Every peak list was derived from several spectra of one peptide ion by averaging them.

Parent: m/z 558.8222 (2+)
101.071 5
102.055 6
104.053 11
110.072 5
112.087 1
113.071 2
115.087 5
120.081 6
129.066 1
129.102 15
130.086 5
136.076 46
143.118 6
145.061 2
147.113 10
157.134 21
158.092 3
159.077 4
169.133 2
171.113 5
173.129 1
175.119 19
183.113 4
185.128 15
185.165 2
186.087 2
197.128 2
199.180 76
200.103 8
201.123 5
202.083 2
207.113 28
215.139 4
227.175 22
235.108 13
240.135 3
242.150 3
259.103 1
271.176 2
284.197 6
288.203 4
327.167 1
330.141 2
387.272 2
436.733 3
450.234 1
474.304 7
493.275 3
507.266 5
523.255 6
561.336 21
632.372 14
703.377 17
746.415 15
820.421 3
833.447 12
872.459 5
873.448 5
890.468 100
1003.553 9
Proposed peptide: LLGSNASSVIR
Chance of being right: 0.99
Theoretical neutral mass: 1115.6299 Da
Protein match: Universal stress protein UP12 (uspG, P39177)
Order not shown by the fragments: none
Peak annotations: {"y9": 890.468, "a2": 199.180, "b2": 227.175, "y5": 561.336, "y1": 175.119, "y7": 746.415, "y6": 632.372, "y8": 833.447, "y10": 1003.553, "y4": 474.304, "internal LG-CO": 143.118, "b3": 284.197, "y9-H2O": 872.459, "y9-NH3": 873.448, "internal LG": 171.113, "y2": 288.203, "internal AS": 159.077, "y10-H2O^2": 493.275, "y1-NH3": 158.092, "y9-H2O^2": 436.733, "internal GS": 145.061, "internal SN": 202.083, "y3": 387.272, "y2-NH3": 271.176, "internal GSNA": 330.141, "internal NA": 186.087, "imm R-NH3": 112.087, "internal GSN": 259.103}

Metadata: Sample organism: Escherichia coli. The fragmentation method was HCD.